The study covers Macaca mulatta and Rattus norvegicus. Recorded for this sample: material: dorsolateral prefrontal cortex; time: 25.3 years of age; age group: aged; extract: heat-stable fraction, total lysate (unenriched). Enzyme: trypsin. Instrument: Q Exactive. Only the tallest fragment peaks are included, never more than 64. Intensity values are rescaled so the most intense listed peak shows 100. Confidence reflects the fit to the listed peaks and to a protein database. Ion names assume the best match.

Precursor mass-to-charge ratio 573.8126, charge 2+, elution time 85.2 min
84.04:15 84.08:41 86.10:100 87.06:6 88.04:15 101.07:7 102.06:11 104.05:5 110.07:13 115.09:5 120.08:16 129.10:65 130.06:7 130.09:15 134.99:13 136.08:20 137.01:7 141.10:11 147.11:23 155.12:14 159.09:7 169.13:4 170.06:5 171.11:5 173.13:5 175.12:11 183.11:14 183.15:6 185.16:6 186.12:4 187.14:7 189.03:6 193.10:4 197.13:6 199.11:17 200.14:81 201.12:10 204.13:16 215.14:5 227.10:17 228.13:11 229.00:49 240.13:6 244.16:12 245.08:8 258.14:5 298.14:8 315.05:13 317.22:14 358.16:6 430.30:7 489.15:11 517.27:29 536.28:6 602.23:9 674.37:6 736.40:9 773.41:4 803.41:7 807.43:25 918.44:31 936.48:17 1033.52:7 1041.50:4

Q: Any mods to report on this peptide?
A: None.

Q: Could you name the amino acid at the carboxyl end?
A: Lysine (K)

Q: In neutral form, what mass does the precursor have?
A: Evaluating 2 × (m/z − 1.00728) gives 1145.611 Da.

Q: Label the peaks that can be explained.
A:
ion	m/z
y1 +K	147.11
y4 +NFQ	536.28
y6 +SL	736.40
y7 +A	807.43
y8 +E	936.48
y9 +P	1033.52
y9^2	517.27
y1-18	129.10
y1-17	130.09
y2-17	258.14
a2	183.15
internal PEA	298.14
E-18 immonium	84.04
K-17 immonium	84.08
L/I immonium	86.10
N immonium	87.06
Q immonium	101.07
E immonium	102.06
F immonium	120.08

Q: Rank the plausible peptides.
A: IPEASLNFQK
Probability correct: 0.99

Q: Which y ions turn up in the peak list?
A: y1, y4, y6, y7, y8 and y9.